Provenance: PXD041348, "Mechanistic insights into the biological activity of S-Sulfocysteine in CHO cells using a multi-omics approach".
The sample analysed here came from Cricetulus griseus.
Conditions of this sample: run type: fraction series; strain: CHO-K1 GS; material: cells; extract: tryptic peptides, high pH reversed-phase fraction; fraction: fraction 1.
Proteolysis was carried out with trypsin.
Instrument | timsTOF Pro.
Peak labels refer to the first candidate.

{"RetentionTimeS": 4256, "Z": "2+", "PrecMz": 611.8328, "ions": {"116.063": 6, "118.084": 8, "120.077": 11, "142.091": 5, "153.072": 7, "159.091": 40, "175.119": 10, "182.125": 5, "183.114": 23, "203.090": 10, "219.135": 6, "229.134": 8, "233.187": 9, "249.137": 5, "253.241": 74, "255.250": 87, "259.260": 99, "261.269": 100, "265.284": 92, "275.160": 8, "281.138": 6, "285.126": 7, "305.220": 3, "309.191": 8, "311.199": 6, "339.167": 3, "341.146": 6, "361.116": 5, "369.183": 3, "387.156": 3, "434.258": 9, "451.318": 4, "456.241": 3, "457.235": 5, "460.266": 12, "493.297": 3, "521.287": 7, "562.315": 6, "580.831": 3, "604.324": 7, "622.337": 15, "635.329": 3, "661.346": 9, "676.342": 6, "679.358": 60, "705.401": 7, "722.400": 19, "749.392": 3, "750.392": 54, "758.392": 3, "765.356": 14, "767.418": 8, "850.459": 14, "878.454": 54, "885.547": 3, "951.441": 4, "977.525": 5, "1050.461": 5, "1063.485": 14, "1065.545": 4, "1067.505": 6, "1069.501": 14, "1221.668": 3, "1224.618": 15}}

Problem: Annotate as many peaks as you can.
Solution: 118.084 = y1 | 434.258 = b1 | 521.287 = b2 | 622.337 = b3 | 679.358 = b4 | 750.392 = b5 | 878.454 = b6 | 977.525 = b7 | 456.241 = y4-NH3 | 604.324 = b3-H2O | 661.346 = b4-H2O | 493.297 = a2 | 722.400 = a5 | 850.459 = a6

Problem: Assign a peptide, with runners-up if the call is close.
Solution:
* [TMTpro]-ESTGAQVQV (0.99)

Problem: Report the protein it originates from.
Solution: Poly(RC)-binding protein 2 isoform X1 (Pcbp2, A0A9J7GRG9), residues 125 to 133 (not unique: other genes encoding it, 9).

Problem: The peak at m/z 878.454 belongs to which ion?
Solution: The signal at m/z 878.454 is annotated b6: the first 6 residues (ESTGAQ), charge 1+.